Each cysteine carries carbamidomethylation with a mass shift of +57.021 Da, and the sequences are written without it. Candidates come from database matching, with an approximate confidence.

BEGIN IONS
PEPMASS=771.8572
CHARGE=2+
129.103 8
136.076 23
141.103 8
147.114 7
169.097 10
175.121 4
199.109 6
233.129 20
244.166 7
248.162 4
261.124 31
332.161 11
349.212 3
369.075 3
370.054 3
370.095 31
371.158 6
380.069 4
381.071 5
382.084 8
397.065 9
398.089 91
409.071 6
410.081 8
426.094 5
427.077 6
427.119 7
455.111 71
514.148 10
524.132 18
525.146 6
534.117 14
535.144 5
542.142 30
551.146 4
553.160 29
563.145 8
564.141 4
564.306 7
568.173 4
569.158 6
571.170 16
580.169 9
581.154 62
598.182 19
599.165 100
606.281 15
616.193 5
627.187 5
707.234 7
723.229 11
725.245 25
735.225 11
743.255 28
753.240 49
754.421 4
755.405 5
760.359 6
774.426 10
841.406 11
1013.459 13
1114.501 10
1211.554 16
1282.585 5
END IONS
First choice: YPAPTGDGGYSQTTK (firm, 99%)
Formula: C67H99N17O25; Calculated monoisotopic mass: 1541.6998 Da; Precursor mass error: +0.0 ppm; Cleavages seen: 9 of 14; Protein: 1,3-beta-glucanosyltransferase (gel-4, Q7S962); Organism: Neurospora crassa; Precursor neutral mass: 1541.700 Da
Identified fragments: 261.124: b2+ | 136.076: immonium Y | 233.129: a2+ | 1211.554: y12+ | 606.281: y12++ | 1013.459: y10+ | 841.406: y8+ | 332.161: b3+ | 1114.501: y11+ | 129.103: y1-H2O+ | 564.306: y5+ | 147.114: y1+ | 1282.585: y13+ | 248.162: y2+ | 349.212: y3+

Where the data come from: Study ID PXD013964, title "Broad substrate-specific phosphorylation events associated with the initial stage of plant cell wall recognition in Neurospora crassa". Sample species: Neurospora crassa. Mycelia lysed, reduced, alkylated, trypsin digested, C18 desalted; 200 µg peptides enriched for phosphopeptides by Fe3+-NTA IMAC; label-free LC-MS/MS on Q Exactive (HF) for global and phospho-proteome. Recorded for this sample: strain: FGSC 2489; genotype: wild type; medium: Vogel's salts, pre-grown on 2% sucrose; treatment: cellobiose; dose: 0.5%; time: 2 minute. The sample was digested using trypsin.